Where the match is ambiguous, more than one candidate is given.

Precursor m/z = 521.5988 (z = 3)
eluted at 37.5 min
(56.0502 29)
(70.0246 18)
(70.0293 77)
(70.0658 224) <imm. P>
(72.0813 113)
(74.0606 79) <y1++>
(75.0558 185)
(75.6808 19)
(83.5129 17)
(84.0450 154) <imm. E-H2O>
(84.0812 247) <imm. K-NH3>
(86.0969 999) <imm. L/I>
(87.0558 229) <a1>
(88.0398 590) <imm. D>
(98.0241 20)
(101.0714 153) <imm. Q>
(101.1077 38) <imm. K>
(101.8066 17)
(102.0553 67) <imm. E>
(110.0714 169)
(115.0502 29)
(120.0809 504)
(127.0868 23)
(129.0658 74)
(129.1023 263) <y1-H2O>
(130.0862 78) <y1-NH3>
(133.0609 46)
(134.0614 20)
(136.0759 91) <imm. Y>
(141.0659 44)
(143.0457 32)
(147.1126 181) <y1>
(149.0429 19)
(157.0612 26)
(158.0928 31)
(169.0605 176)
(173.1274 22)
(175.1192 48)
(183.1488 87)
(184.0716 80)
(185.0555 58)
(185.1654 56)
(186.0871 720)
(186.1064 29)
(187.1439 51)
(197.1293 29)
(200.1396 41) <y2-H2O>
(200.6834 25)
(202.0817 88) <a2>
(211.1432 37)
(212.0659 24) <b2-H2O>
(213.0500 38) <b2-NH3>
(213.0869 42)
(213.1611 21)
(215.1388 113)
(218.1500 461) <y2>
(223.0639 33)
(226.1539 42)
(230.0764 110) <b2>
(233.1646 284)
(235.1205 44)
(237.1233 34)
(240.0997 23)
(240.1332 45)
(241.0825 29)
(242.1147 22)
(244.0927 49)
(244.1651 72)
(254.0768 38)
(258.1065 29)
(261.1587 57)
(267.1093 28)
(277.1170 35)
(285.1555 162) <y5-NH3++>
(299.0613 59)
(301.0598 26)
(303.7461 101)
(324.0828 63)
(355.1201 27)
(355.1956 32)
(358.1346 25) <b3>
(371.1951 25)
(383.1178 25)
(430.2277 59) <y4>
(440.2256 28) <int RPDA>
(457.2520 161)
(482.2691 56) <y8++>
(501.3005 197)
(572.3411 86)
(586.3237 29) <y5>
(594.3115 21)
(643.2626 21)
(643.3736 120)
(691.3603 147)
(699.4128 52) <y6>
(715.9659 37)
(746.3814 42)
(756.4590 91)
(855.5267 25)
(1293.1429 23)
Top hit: NDQELTYLRPDAK (99%)
Chemical formula: C67H107N19O24; Precursor error: +0.6 ppm; Backbone bonds with an ion: 8 of 12; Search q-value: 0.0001; Order not fixed by the main ion series: N1-D2, E4-L5, T6-Y7, P10-D11
Looks chimeric with: GQVLAAPGSIK (2+, m/z 520.81): 186.0871 b2, 501.3005 y5, 572.3411 y6, 643.3736 y7, 756.4590 y8, 855.5267 y9

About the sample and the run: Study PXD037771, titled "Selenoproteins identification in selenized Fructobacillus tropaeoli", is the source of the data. The specimen is from Fructobacillus tropaeoli. Recorded for this sample: strain: CRL 2034; material: cell-free extract; medium: MRSf; time: 24 h growth; extract: size-exclusion chromatography selenium peak fraction, trypsin digest. The sample was digested using trypsin. Acquisition details: instrument Q Exactive HF, fragmentation HCD.